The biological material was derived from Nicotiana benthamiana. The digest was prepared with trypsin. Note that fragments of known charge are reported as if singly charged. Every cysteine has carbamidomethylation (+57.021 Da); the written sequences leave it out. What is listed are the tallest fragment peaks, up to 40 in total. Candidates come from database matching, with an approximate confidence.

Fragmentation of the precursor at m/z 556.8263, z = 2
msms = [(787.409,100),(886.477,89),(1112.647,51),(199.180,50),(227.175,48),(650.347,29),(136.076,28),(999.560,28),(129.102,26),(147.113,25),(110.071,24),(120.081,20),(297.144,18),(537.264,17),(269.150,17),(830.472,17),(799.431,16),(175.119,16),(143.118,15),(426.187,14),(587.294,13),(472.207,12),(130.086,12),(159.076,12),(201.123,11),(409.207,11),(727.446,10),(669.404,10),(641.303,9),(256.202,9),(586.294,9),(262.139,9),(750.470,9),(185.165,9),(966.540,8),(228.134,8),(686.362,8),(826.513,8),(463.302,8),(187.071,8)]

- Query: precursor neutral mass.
  The value is 1111.638 Da, the product of (m/z − 1.00728) and 2.

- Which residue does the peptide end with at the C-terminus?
  Lysine (K).

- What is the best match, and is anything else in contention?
  LLVHLQFDK, probability 0.99

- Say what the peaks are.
  147.113: y1, 262.139: y2, 409.207: y3, 537.264: y4, 650.347: y5, 787.409: y6, 886.477: y7, 999.560: y8, 227.175: b2, 463.302: b4, 966.540: b8, 129.102: y1-H2O, 130.086: y1-NH3, 199.180: a2, 1112.647: precursor, 110.071: imm H, 120.081: imm F

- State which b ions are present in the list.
  b2, b4 and b8.